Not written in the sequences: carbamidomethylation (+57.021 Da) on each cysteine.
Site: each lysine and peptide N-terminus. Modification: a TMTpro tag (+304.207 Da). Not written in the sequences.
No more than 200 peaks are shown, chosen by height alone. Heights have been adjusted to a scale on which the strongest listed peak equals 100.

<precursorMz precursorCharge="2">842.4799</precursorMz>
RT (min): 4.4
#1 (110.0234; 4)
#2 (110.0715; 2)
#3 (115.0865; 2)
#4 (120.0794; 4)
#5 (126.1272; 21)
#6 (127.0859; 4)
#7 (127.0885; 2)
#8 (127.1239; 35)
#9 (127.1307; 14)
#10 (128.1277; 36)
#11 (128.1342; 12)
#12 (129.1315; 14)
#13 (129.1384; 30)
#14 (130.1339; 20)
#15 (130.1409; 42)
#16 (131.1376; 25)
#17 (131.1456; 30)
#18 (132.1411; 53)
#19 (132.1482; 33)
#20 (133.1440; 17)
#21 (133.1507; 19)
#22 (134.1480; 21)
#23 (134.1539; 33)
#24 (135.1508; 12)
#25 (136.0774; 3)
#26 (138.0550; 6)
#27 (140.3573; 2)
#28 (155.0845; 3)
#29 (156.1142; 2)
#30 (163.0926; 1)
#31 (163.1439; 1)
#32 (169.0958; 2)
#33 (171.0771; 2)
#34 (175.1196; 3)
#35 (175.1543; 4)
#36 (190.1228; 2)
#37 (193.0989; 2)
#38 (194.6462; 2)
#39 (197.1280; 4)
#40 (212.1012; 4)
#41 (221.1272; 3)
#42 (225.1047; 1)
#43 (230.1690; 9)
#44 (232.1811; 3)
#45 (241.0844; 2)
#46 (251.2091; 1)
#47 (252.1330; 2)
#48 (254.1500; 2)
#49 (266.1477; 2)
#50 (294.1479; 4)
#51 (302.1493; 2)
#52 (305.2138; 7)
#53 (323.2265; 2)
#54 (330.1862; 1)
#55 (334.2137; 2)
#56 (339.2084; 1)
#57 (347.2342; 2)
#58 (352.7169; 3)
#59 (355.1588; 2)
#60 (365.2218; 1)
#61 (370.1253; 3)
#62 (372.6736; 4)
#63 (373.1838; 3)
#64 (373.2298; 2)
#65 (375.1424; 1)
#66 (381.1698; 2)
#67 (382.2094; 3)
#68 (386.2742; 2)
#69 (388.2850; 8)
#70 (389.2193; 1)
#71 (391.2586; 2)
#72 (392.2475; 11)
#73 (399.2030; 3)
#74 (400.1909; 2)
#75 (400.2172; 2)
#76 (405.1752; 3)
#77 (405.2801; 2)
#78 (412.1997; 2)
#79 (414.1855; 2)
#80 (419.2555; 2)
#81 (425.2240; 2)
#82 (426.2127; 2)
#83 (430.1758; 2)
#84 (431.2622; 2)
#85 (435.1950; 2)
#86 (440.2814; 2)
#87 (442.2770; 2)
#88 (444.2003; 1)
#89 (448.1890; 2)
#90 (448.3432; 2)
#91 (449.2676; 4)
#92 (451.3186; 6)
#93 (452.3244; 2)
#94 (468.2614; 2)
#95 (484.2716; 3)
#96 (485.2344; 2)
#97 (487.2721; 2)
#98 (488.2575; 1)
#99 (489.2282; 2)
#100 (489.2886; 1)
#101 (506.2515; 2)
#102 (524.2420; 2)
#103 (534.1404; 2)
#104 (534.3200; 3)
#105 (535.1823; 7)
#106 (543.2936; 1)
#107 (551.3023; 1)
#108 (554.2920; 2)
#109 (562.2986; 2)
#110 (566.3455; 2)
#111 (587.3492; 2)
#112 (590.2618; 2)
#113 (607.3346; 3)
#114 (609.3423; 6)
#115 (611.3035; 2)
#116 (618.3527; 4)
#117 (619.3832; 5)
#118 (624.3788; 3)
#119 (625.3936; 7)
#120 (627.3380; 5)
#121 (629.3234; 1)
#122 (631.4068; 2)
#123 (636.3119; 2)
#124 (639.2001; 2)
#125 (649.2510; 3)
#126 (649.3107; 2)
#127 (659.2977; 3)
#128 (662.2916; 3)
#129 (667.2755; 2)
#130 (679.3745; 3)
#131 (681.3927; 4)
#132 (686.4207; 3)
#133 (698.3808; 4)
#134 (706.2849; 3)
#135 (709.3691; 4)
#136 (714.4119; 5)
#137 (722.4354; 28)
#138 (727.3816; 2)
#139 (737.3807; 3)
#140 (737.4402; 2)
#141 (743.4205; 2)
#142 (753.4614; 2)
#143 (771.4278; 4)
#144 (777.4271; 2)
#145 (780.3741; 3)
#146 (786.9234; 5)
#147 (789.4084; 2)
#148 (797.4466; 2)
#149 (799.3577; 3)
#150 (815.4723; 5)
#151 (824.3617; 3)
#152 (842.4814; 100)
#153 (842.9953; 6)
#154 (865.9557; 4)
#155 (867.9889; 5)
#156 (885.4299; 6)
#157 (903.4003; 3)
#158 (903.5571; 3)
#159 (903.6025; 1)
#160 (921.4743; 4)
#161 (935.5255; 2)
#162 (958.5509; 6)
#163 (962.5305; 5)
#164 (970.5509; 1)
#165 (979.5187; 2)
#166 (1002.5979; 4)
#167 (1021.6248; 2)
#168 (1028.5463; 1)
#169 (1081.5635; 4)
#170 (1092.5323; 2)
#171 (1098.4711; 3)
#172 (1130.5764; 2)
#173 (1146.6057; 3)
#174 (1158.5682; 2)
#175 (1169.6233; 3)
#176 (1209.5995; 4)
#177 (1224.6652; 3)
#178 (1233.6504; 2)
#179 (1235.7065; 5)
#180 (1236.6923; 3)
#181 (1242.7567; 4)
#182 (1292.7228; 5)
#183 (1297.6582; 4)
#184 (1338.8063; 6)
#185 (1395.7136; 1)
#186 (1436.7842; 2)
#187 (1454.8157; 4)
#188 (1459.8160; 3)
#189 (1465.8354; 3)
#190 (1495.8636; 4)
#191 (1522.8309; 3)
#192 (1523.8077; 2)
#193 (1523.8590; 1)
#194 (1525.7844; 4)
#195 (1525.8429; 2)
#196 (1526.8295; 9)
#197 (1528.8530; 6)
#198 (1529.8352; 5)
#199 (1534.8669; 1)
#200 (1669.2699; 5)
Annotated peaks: [(120.08, "Imm-F"), (126.13, "reporter"), (127.12, "reporter"), (127.13, "reporter"), (128.13, "reporter"), (128.13, "reporter"), (129.13, "reporter"), (129.14, "reporter"), (130.13, "reporter"), (130.14, "reporter"), (131.14, "reporter"), (131.15, "reporter"), (132.14, "reporter"), (132.15, "reporter"), (133.14, "reporter"), (133.15, "reporter"), (134.15, "reporter"), (134.15, "reporter"), (135.15, "reporter"), (252.13, "int. GPP"), (305.21, "intact tag"), (392.25, "b1+"), (431.26, "b2-H2O+"), (449.27, "b2+"), (451.32, "y1+"), (452.32, "y1+ isotope"), (609.34, "y9-H2O++"), (618.35, "y9++"), (625.39, "y3+"), (686.42, "a5+"), (714.41, "b5+"), (722.44, "y4+"), (797.45, "b6-H2O+"), (815.47, "b6+"), (842.48, "parent++"), (962.53, "b7+"), (970.55, "y6+"), (1146.61, "b9+"), (1233.65, "b10+"), (1235.71, "y9+"), (1292.72, "y10+")]
Proposed peptides: {"SGPPATFPSSK": "99%"}
Modified residues: only the fixed ones
Elemental formula: C64[13C]14H124N14[15N]4O22
Calculated monoisotopic mass: 1682.9489 Da
Precursor mass error: -2.1 ppm
From protein: 2-oxoglutarate dehydrogenase-like, mitochondrial (OGDHL, Q9ULD0)
Species: Homo sapiens
Neutral mass: 1682.945 Da
Order not fixed by the main ion series: P3-A5

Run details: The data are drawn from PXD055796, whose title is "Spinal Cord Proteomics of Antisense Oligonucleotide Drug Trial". Organism: Homo sapiens. The sample: run type: fraction series; material: spinal cord tissue; extract: high-pH reversed-phase peptide fraction; fraction: 06. The proteins underwent trypsin digestion. The peptide ions were fragmented by HCD; the mass spectrometer was Orbitrap Astral.